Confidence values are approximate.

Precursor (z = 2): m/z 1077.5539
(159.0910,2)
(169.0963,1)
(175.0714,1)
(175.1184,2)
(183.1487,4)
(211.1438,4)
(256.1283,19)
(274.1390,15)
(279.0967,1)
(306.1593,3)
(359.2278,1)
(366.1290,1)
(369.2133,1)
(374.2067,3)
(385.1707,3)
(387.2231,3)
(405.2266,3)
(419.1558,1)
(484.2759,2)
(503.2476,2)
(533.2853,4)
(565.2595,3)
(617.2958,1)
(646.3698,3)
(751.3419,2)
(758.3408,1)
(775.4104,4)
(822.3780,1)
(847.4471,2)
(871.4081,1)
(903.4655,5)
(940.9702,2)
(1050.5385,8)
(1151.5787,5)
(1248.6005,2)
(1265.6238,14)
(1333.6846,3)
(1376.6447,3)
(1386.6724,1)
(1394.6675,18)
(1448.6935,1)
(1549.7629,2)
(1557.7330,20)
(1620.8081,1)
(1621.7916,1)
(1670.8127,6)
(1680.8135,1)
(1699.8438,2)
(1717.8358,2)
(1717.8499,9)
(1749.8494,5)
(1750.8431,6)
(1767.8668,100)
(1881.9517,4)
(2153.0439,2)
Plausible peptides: {"SSVLPLYENTFQELQVMR": "90%"}
Modified residues: none
Formula: C96H152N24O30S
Precursor error: +4.9 ppm
Backbone bonds with an ion: 16 of 17
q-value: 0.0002
Source protein: Protein ITPRID2 (ITPRID2, P28290)
Position in protein: 948-965
Organism: Homo sapiens
Stretches of unproven order: none
Explained peaks: 175.07 [b2], 175.12 [y1], 183.15 [int. LP-CO], 211.14 [int. LP], 256.13 [b3-H2O], 274.14 [b3], 306.16 [y2], 359.23 [a4], 369.21 [b4-H2O], 374.21 [int. PLY], 387.22 [b4], 405.23 [y3], 484.28 [b5], 503.25 [int. PLYE], 533.29 [y4], 646.37 [y5], 775.41 [y6], 903.47 [y7], 940.97 [y15++], 1050.54 [y8], 1151.58 [y9], 1248.60 [y10-NH3], 1265.62 [y10], 1376.64 [y11-H2O], 1394.67 [y11], 1557.73 [y12], 1621.79 [b14], 1670.81 [y13], 1749.85 [b15], 1750.84 [y14-NH3], 1767.87 [y14]

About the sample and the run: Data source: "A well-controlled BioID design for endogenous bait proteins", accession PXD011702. Organism(s): Homo sapiens. Sample conditions: strain: HCT116; material: cells; treatment: doxorubicin and biotin; dose: doxorubicin 1 µM; biotin 50 µM; time: 24 h; medium: McCoy's 5A with dialyzed FBS; extract: streptavidin enrichment of biotinylated proteins. Protein digestion was performed with trypsin. Note that the instrument was Q Exactive. Charge deconvolution was applied to those fragments whose charge was readable.